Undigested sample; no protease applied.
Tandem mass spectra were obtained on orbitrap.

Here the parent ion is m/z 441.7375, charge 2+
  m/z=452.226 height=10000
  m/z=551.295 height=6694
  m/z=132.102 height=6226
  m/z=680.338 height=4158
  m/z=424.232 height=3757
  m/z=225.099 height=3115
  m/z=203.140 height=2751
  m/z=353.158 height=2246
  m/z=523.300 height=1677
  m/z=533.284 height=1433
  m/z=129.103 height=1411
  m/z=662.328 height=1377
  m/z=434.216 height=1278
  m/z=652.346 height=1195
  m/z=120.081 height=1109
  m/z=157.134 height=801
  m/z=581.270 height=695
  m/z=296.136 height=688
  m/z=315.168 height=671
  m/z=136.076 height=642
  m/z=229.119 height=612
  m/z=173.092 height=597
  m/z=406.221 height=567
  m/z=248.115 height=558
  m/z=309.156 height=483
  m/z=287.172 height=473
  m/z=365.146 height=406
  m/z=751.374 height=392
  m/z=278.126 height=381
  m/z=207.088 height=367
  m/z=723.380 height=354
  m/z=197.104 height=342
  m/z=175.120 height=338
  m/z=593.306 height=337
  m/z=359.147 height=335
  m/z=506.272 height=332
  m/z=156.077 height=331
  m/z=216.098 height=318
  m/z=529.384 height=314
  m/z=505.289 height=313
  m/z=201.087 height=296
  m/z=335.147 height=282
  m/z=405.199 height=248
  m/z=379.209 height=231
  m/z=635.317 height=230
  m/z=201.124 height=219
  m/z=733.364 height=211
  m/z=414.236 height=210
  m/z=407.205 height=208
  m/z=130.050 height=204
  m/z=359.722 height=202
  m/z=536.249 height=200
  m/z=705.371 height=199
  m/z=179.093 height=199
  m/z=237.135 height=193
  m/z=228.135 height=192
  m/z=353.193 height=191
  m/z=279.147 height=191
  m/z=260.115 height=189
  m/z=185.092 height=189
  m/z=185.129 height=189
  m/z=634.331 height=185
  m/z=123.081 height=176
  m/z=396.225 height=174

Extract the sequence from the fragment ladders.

Converting the precursor at m/z 441.7375 (2+) to neutral mass gives 881.460 Da.

b series, N-terminal residue first, counted from a proton (1.007):
b2 225.099: +224.092 = tentatively H + S, order unknown
b3 296.136: +71.037 = A
b4 353.158: +57.022 = G
b5 452.226: +99.068 = V
b6 551.295: +99.069 = V
b7 680.338: +129.043 = E
b8 751.374: +71.036 = A
From: last b ion; to: whole peptide (MH+ - H2O); difference: 113.08 = L/I

From these steps alone: [224.092]AGVVEAL. L is written for L/I.

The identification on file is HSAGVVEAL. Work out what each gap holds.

HS weighs 224.091, for the gap of 224.092.
The whole peptide comes to 881.461 Da, against 881.460 measured.

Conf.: 0.99
What each peak is: y1 at 132.102, y2 at 203.140, b2 at 225.099, b3 at 296.136, b4 at 353.158, b5 at 452.226, b6 at 551.295, b7 at 680.338, b8 at 751.374, y2-H2O at 185.129, b2-H2O at 207.088, b3-H2O at 278.126, b4-H2O at 335.147, b5-H2O at 434.216, b6-H2O at 533.284, b7-H2O at 662.328, b8-H2O at 733.364, a2 at 197.104, a5 at 424.232, a6 at 523.300, a7 at 652.346, a8 at 723.380, int(EA-CO) at 173.092, int(EA) at 201.087, int(VE-CO) at 201.124, int(SAG) at 216.098, int(AGV) at 228.135, int(VE) at 229.119, int(SAGV) at 315.168